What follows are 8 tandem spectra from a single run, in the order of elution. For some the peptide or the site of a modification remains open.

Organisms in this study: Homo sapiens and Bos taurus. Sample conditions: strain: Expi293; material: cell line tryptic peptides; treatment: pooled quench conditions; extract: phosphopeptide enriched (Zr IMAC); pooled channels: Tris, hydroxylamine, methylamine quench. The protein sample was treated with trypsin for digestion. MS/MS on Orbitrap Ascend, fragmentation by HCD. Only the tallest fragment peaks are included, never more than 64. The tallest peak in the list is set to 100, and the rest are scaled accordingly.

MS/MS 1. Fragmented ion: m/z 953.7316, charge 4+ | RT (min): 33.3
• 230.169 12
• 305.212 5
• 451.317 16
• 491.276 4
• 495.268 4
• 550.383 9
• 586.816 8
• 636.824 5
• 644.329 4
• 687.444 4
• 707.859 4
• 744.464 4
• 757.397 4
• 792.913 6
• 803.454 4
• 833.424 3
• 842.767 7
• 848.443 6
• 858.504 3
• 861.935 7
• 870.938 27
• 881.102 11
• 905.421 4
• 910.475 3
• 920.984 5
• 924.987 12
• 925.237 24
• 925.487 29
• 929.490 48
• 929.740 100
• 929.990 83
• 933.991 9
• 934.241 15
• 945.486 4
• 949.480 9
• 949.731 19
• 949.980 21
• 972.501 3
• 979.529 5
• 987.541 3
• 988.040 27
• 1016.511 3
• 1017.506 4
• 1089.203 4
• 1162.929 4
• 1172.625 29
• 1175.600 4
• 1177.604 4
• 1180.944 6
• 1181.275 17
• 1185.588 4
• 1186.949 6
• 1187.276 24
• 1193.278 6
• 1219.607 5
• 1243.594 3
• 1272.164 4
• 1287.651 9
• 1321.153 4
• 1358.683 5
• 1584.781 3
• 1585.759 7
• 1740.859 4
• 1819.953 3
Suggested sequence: [TMTpro]-GEAAAERPGEAAVASS[Phospho]PSK[TMTpro]ANGQENGHVK[TMTpro], probability 0.90; [TMTpro]-GEAAAERPGEAAVAS[Phospho]SPSK[TMTpro]ANGQENGHVK[TMTpro], probability 0.10
The fragments leave the site open.
PTMs: a TMTpro tag on the N-terminus, phosphorylation on S16, a TMTpro tag on K19 and a TMTpro tag on K29 | Formula: C139[13C]21H263N42[15N]6O56P | Theoretical neutral mass: 3810.9472 Da | Mass error: -13.1 ppm | Cleavages seen: 15 of 28 | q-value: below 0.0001 | Source protein: Myristoylated alanine-rich C-kinase substrate (MARCKS, P29966) | Species: Homo sapiens | Measured neutral mass: 3810.897 Da
Peaks accounted for (top candidate): 305.212 cleaved tag | 451.317 y1 | 491.276 b2 | 495.268 b7^2 | 550.383 y2 | 586.816 y8^2 | 636.824 b10^2 | 687.444 y3 | 707.859 b12^2 | 744.464 y4 | 757.397 b13^2 | 792.913 b14^2 | 833.424 b6 | 842.767 b20^3 | 858.504 y5 | 870.938 b16-H3PO4^2 | 949.480 p-NH3^4 | 949.731 p-NH3^4 M+1 | 949.980 p-NH3^4 M+2 | 972.501 b7-NH3 | 987.541 y6 | 1172.625 y8 | 1219.607 b19-NH3^2 | 1740.859 b16-H3PO4

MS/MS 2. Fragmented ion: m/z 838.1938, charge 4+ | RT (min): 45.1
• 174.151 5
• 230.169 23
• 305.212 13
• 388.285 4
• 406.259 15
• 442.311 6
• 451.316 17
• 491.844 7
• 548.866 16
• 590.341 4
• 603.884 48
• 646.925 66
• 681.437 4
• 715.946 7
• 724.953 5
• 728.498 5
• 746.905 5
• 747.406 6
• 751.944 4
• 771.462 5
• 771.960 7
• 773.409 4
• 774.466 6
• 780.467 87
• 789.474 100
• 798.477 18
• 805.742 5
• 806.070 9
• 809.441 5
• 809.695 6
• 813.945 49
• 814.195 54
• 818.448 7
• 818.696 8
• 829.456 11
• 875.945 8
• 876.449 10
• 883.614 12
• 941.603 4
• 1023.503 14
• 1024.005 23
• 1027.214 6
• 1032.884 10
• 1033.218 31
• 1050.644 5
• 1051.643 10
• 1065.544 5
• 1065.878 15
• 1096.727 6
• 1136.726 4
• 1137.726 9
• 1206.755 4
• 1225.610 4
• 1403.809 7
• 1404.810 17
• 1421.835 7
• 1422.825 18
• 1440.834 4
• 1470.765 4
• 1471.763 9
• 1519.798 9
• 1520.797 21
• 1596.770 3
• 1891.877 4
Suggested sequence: [TMTpro]-TPSPK[TMTpro]EEDEEPES[Phospho]PPEK[TMTpro]K[TMTpro], probability 0.90
PTMs: a TMTpro tag on the N-terminus, a TMTpro tag on K5, phosphorylation on S13, a TMTpro tag on K17 and a TMTpro tag on K18 | Formula: C119[13C]28H238N25[15N]8O51P | Theoretical neutral mass: 3348.7484 Da | Mass error: -0.7 ppm | Cleavages seen: 7 of 17 | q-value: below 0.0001 | Source protein: Nuclear ubiquitous casein and cyclin-dependent kinase substrate 1 (NUCKS1, Q9H1E3) | Species: Homo sapiens | Measured neutral mass: 3348.746 Da
Peaks accounted for: 305.212 cleaved tag | 406.259 b1 | 442.311 y2^2 | 451.316 y1 | 590.341 b3 | 603.884 y5^2 | 746.905 b8^2 | 747.406 b8^2 M+1 | 875.945 b10^2 | 876.449 b10^2 M+1 | 883.614 y2 | 1023.503 b13-H3PO4^2 | 1024.005 b13-H3PO4^2 M+1 | 1206.755 y5 | 1404.810 y7-H3PO4

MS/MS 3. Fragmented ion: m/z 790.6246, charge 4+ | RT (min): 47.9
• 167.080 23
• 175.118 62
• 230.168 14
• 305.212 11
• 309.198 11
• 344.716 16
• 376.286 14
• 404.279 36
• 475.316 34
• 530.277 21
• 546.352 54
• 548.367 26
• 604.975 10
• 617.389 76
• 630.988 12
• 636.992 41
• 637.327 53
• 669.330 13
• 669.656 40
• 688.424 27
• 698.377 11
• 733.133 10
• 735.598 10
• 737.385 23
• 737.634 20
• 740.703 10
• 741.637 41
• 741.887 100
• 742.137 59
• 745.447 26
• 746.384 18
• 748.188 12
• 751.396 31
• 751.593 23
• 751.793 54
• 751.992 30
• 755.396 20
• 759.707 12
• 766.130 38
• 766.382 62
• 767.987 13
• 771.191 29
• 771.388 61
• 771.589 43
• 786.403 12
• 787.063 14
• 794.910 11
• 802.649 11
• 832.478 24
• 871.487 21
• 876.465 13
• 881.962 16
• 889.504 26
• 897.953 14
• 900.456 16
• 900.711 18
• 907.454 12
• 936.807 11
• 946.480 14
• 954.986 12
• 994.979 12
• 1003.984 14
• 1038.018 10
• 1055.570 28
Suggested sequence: [TMTpro]-VAAAAGSGPS[Phospho]PPGS[Phospho]PGHDRERQPLLDR, probability 0.90
PTMs: a TMTpro tag on the N-terminus, phosphorylation on S10 and phosphorylation on S14 | Formula: C121[13C]7H210N40[15N]2O47P2 | Theoretical neutral mass: 3158.4984 Da | Mass error: -9.2 ppm | Cleavages seen: 12 of 26 | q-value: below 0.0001 | Source protein: Phosphatidylinositol 4-kinase type 2-alpha (PI4K2A, Q9BTU6) | Species: Homo sapiens | Measured neutral mass: 3158.469 Da
Peaks accounted for: 175.118 y1 | 305.212 cleaved tag | 376.286 a1 | 404.279 b1 | 475.316 b2 | 530.277 y13^3 | 546.352 b3 | 617.389 b4 | 669.656 y17^3 | 688.424 b5 | 737.385 y12-H2O^2 | 745.447 b6 | 746.384 y12^2 | 766.130 p-H3PO4^4 | 766.382 p-H3PO4^4 M+1 | 786.403 y13-NH3^2 | 794.910 y13^2 | 832.478 b7 | 871.487 b8-H2O | 889.504 b8 | 954.986 y17-H3PO4^2 | 1055.570 b10-H3PO4

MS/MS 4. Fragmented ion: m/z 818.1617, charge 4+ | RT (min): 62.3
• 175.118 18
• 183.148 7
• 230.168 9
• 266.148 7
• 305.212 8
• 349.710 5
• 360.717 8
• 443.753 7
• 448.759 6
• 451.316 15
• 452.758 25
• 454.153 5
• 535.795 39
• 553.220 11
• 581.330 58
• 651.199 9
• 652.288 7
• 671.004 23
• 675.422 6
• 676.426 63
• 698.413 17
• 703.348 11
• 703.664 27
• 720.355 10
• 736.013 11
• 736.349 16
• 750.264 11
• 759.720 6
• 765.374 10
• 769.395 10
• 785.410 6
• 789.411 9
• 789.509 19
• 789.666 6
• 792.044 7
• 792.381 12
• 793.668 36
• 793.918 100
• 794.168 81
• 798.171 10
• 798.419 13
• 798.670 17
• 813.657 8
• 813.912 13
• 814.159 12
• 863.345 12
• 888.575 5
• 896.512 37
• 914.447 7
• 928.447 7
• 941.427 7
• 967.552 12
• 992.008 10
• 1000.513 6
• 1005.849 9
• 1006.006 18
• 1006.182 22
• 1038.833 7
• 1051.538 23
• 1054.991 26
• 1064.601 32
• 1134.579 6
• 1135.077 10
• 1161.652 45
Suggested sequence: [TMTpro]-SATRPSPS[Phospho]PERSSTGPEPPAPTPLLAER, probability 0.70; [TMTpro]-SATRPS[Phospho]PSPERSSTGPEPPAPTPLLAER, probability 0.10
The fragments leave the site open.
Source protein: Serine/arginine repetitive matrix protein 2 (SRRM2, Q9UQ35) | Species: Homo sapiens | Measured neutral mass: 3268.618 Da
Peaks accounted for (top candidate): 175.118 y1 | 266.148 int. PPA | 305.212 cleaved tag | 349.710 y6^2 | 360.717 b4^2 | 443.753 b6-H2O^2 | 448.759 y8^2 | 452.758 b6^2 | 535.795 b8-H3PO4^2 | 581.330 y11^2 | 698.413 y6 | 703.664 b17^3 | 720.355 y27^4 | 736.013 b18^3 | 736.349 b18^3 M+1 | 792.044 b20^3 | 792.381 b20^3 M+1 | 793.668 p-H3PO4^4 | 793.918 p-H3PO4^4 M+1 | 794.168 p-H3PO4^4 M+2 | 813.657 p-H2O^4 | 813.912 p-H2O^4 M+1 | 814.159 p-H2O^4 M+2 | 896.512 y8 | 967.552 y9 | 1006.006 b17-H3PO4^2 | 1051.538 y20^2 | 1054.991 b17^2 | 1064.601 y10 | 1134.579 y22-H3PO4^2 | 1135.077 y22-H3PO4^2 M+1 | 1161.652 y11

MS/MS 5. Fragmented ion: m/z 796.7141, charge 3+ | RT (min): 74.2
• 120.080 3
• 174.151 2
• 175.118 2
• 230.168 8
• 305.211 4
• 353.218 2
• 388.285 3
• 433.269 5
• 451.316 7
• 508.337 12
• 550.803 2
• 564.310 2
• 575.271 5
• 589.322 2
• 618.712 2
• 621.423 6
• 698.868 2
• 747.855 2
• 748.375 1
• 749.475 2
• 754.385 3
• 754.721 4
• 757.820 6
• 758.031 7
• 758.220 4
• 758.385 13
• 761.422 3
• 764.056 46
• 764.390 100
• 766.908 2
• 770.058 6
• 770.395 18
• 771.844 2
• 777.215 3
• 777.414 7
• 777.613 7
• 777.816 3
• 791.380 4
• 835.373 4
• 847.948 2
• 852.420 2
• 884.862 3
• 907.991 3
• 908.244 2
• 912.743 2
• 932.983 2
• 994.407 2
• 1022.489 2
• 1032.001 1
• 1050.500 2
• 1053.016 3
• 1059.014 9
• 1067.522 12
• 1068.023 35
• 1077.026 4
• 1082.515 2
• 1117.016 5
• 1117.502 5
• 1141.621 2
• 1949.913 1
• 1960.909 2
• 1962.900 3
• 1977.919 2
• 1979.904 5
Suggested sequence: [TMTpro]-QS[Phospho]SSSRDDNMFQIGK[TMTpro], probability 0.35; [TMTpro]-QSS[Phospho]SSRDDNMFQIGK[TMTpro], probability 0.30; [TMTpro]-QSSSS[Phospho]RDDNMFQIGK[TMTpro], probability 0.20; [TMTpro]-QSSS[Phospho]SRDDNMFQIGK[TMTpro], probability 0.10
The fragments leave the site open.
Measured neutral mass: 2387.120 Da
Peaks accounted for (top candidate): 120.080 Imm-F | 305.211 cleaved tag | 433.269 b1 | 451.316 y1 | 508.337 y2 | 575.271 b8-H3PO4^2 | 589.322 b3-H3PO4 | 621.423 y3 | 749.475 y4 | 764.056 p-H3PO4^3 | 764.390 y10^2 | 835.373 b12-H3PO4^2 | 1141.621 y7

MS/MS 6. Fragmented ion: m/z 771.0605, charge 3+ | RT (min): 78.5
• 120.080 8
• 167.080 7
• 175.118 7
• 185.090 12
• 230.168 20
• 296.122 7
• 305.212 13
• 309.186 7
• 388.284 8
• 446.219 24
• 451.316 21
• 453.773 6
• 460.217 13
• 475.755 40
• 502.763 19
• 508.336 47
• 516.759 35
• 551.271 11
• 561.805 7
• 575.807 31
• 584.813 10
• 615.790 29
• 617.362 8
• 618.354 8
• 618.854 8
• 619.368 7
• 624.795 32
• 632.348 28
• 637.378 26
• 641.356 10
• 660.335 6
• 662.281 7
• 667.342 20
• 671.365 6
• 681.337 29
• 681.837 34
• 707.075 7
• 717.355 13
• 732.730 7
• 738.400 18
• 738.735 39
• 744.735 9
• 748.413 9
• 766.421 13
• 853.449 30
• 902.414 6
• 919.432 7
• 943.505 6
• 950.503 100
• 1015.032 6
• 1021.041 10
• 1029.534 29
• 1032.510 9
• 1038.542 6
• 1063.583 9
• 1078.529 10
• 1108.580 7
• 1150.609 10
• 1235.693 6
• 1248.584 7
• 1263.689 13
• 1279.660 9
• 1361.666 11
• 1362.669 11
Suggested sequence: [TMTpro]-RSS[Phospho]GFISELPSEEGK[TMTpro], probability 0.60; [TMTpro]-RS[Phospho]SGFISELPSEEGK[TMTpro], probability 0.40
The fragments leave the site open.
Source protein: F-actin-uncapping protein LRRC16A (CARMIL1, Q5VZK9) | Species: Homo sapiens | Measured neutral mass: 2310.160 Da
Peaks accounted for (top candidate): 120.080 Imm-F | 167.080 int. PS-H2O | 185.090 int. PS | 305.212 cleaved tag | 309.186 b3-H3PO4^2 | 451.316 y1 | 460.217 b5^2 | 475.755 y6^2 | 508.336 y2 | 516.759 b6^2 | 551.271 b7-H2O^2 | 575.807 b8-H3PO4^2 | 615.790 b8-H2O^2 | 617.362 b3-H3PO4 | 619.368 y3-H2O | 624.795 b8^2 | 632.348 b9-H3PO4^2 | 637.378 y3 | 681.337 b9^2 | 681.837 b9^2 M+1 | 738.400 p-H3PO4^3 | 738.735 p-H3PO4^3 M+1 | 748.413 y4-H2O | 766.421 y4 | 853.449 y5 | 902.414 b13^2 | 919.432 b5 | 950.503 y6 | 1032.510 b6 | 1063.583 y7 | 1150.609 b8-H3PO4 | 1248.584 b8 | 1263.689 b9-H3PO4 | 1279.660 y9 | 1361.666 b9 | 1362.669 b9 M+1

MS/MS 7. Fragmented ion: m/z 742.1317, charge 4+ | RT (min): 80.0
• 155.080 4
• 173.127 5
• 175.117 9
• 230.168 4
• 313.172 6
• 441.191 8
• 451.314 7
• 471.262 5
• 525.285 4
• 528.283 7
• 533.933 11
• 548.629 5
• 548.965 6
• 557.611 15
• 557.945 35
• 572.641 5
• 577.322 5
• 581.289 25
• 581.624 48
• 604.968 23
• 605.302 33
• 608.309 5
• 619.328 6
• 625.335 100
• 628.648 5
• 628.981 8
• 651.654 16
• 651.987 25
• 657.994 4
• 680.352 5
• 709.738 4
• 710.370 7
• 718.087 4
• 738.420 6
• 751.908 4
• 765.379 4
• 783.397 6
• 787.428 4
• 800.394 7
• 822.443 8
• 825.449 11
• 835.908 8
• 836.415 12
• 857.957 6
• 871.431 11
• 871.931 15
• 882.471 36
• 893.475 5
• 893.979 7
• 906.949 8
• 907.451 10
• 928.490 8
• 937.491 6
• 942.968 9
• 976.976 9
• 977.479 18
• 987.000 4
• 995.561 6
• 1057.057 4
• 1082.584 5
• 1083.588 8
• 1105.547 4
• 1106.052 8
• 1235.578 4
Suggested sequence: [TMTpro]-GSQHS[Phospho]PTRPPVAAAAASLGSLPGPGAAR, probability 0.98
PTMs: a TMTpro tag on the N-terminus and phosphorylation on S5 | Formula: C118[13C]7H207N38[15N]2O41P | Theoretical neutral mass: 2964.5256 Da | Mass error: -9.4 ppm | Cleavages seen: 17 of 27 | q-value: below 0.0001 | Source protein: Glucocorticoid-induced transcript 1 protein (GLCCI1, Q86VQ1) | Species: Homo sapiens | Measured neutral mass: 2964.498 Da
Peaks accounted for: 155.080 int. PG | 175.117 y1 | 313.172 y7^2 | 441.191 b5^2 | 471.262 y5 | 528.283 y6 | 533.933 b12^3 | 557.611 b13^3 | 577.322 b3 | 581.289 b14^3 | 581.624 b14^3 M+1 | 604.968 b15^3 | 605.302 b15^3 M+1 | 608.309 y7-NH3 | 625.335 y7 | 628.648 b16^3 | 628.981 b16^3 M+1 | 738.420 y8 | 783.397 b5-H3PO4 | 800.394 b12^2 | 822.443 b14-H3PO4^2 | 825.449 y9 | 835.908 b13^2 | 836.415 b13^2 M+1 | 857.957 b15-H3PO4^2 | 871.431 b14^2 | 871.931 b14^2 M+1 | 882.471 y10 | 893.475 b16-H3PO4^2 | 893.979 b16-H3PO4^2 M+1 | 906.949 b15^2 | 907.451 b26^3 | 976.976 b17-H2O^2 | 977.479 b17-H2O^2 M+1 | 995.561 y11 | 1082.584 y12 | 1105.547 b20-H2O^2 | 1106.052 b20-H2O^2 M+1 | 1235.578 b8

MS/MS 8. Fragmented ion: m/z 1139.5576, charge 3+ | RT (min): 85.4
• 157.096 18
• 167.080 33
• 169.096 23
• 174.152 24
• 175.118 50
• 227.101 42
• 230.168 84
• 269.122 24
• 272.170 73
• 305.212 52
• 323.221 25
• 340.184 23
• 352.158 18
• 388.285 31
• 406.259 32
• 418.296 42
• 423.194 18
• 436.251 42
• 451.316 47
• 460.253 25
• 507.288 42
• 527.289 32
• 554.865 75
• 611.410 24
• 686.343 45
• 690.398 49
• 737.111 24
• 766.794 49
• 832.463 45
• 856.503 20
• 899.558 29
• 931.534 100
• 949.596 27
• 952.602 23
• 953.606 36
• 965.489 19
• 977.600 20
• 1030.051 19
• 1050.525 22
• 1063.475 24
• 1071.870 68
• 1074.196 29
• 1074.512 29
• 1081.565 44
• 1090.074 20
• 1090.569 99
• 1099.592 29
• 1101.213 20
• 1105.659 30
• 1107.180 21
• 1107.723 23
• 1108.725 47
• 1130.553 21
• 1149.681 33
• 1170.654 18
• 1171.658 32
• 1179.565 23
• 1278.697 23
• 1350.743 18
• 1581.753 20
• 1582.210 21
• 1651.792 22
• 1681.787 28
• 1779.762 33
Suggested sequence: [TMTpro]-TPETVVPAAPELQPSTSTDQPVT[Phospho]PEPTSR, probability 0.90
PTMs: a TMTpro tag on the N-terminus and phosphorylation on T23 | Formula: C138[13C]7H236N35[15N]2O55P | Theoretical neutral mass: 3415.6721 Da | Mass error: -6.2 ppm | Cleavages seen: 9 of 28 | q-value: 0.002 | Source protein: Mediator of DNA damage checkpoint protein 1 (MDC1, Q14676) | Species: Homo sapiens | Measured neutral mass: 3415.651 Da
Peaks accounted for: 175.118 y1 | 305.212 cleaved tag | 406.259 b1 | 460.253 y4 | 686.343 y6 | 832.463 b5 | 931.534 b6 | 965.489 y9-H3PO4 | 1063.475 y9 | 1170.654 b9 | 1681.787 y16-H3PO4 | 1779.762 y16